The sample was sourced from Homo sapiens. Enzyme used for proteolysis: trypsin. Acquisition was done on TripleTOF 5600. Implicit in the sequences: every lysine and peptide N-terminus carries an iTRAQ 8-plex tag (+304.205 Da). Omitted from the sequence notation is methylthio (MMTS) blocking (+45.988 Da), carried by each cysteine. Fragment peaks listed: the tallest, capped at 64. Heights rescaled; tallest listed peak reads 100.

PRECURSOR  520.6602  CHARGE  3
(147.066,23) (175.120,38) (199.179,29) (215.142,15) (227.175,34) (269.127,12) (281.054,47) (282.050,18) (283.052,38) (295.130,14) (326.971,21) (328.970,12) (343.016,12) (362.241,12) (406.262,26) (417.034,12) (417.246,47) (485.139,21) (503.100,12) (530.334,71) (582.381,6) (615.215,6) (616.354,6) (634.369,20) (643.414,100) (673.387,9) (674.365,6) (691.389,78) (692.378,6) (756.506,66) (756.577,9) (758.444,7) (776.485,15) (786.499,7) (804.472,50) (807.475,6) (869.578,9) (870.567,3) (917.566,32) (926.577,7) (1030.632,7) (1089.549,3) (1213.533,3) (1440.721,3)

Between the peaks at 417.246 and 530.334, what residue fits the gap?
gap=113.088; residue=leucine or isoleucine (L/I); residue mass=113.084

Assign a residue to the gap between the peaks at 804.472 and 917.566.
That is a gap of 113.094, so it matches leucine or isoleucine (L/I) (residue mass 113.084).

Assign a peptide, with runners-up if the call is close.
TIDGILLLIER
Confidence: confident, 99%

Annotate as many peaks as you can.
y5 (643.414) | b4 (691.389) | y4 (530.334) | y6 (756.506) | b5 (804.472) | y3 (417.246) | y1 (175.120) | int. IL (227.175) | b6 (917.566) | int. IL-28 (199.179) | b1 (406.262) | b3 (634.369) | a5 (776.485) | b4-18 (673.387) | y7 (869.578) | b7 (1030.632) | b3-18 (616.354)

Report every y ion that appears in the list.
y1, y3, y4, y5, y6 and y7.

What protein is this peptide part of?
Cullin-4A (CUL4A, Q13619), residues 192 to 202 (shared; other genes: 1).

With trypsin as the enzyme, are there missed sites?
Missed cleavages: none.